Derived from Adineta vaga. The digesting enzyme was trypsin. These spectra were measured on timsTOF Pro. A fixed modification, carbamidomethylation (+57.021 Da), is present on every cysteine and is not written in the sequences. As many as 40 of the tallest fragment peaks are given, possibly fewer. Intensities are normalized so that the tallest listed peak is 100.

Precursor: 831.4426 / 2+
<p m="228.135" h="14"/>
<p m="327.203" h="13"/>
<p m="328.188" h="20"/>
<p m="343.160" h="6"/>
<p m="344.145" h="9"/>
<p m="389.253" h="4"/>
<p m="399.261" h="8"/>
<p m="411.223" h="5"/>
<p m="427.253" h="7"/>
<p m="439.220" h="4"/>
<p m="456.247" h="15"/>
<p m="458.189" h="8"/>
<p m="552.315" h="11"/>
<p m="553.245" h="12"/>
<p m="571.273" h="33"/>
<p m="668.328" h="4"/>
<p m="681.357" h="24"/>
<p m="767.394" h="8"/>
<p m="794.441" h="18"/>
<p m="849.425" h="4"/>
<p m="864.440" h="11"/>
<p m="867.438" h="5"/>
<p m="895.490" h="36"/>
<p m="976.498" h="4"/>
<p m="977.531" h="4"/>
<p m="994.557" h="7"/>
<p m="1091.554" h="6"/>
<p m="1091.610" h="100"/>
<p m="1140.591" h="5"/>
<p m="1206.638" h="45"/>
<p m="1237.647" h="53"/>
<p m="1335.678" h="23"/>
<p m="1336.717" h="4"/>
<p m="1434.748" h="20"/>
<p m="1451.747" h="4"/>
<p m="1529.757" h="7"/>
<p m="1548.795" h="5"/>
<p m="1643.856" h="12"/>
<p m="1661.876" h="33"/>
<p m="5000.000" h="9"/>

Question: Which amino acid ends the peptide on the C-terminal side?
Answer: It is arginine (R).

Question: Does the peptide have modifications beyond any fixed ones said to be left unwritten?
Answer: No.

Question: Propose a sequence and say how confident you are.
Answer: LNVEDPVTIEYITR - near certain

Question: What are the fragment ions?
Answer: 389.253 y3; 552.315 y4; 681.357 y5; 794.441 y6; 895.490 y7; 994.557 y8; 1091.610 y9; 1206.638 y10; 1335.678 y11; 1434.748 y12; 1548.795 y13; 228.135 b2; 327.203 b3; 456.247 b4; 571.273 b5; 668.328 b6; 767.394 b7; 977.531 y8-NH3; 439.220 b4-NH3; 1661.876 p; 343.160 NVE internal; 344.145 VED internal; 458.189 NVED internal

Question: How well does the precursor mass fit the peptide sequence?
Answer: The theoretical value, m/z 831.4409, yields a relative error of +2.1 ppm.

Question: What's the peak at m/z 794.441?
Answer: The m/z 794.441 peak is y6, meaning the last 6 residues (IEYITR), charge 1+.

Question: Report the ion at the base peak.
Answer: The ion observed at m/z 1091.610 is y9. It represents the last 9 residues (PVTIEYITR), charge 1+.